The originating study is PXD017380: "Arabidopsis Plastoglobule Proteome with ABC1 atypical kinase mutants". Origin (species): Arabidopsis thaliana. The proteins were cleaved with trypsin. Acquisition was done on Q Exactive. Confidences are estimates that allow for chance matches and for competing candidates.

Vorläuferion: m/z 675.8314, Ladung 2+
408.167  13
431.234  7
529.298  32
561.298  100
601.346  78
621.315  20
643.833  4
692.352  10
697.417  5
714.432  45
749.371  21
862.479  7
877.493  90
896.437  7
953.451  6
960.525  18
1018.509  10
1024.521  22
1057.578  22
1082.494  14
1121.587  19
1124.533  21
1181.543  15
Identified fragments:
y3 +QQR: 431.23
y5 +GL: 601.35
y6 +L: 714.43
y7 +Y: 877.49
y8 +M(ox): 1024.52
y9 +P: 1121.59
y9(2+): 561.30
y9-64(2+): 529.30
precursor-64(2+): 643.83
Likeliest peptide: NDPM(ox)YLGLQQR
ID confidence: high, 99%
Elemental formula: C57H91N17O19S; Calculated monoisotopic mass: 1349.6398 Da; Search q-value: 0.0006; Protein: NAD-dependent malic enzyme 1, mitochondrial (NAD-ME1, Q9SIU0); Protein positions: 245-255; Protein's organism: Arabidopsis thaliana; Residues the ladder does not order: N1-D2, G7-L8, Q9-R11